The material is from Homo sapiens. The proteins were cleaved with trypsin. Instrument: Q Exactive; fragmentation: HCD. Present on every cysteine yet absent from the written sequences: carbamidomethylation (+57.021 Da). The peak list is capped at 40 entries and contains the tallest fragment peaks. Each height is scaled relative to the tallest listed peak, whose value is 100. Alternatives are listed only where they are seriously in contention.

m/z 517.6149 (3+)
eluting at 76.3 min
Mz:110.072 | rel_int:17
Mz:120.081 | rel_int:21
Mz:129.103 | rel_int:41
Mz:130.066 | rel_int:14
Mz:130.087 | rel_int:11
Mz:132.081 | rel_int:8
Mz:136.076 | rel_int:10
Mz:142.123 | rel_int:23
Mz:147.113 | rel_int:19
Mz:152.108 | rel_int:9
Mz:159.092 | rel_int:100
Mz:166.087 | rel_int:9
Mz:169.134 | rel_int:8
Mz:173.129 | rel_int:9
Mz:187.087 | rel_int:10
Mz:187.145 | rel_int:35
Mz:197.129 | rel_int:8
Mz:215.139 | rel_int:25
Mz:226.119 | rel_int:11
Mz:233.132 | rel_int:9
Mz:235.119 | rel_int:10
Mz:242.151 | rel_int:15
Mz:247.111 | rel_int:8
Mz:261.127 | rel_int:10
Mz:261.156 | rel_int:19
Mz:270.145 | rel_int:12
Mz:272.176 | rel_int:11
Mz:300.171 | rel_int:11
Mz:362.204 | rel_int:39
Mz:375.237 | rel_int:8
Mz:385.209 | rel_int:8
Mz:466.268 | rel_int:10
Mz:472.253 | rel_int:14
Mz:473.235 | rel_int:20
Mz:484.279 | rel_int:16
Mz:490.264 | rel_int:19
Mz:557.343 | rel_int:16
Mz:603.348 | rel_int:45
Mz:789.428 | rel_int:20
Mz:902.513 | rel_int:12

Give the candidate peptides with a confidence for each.
LTSTVM[+15.9949]LWLQTNK, probability 99%

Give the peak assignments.
y1-H2O: 129.103
y1-NH3: 130.087
y1: 147.113
W immonium: 159.092
a2: 187.145
b2-H2O: 197.129
b2: 215.139
M[+15.9949]L-CO internal: 233.132
LQ internal: 242.151
VM[+15.9949] internal: 247.111
M[+15.9949]L internal: 261.127
y2: 261.156
LW-CO internal: 272.176
LW internal: 300.171
y3: 362.204
b4-H2O: 385.209
y4-H2O: 472.253
y4-NH3: 473.235
b5-H2O: 484.279
y4: 490.264
y5: 603.348
y6: 789.428
y7: 902.513

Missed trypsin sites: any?
Zero.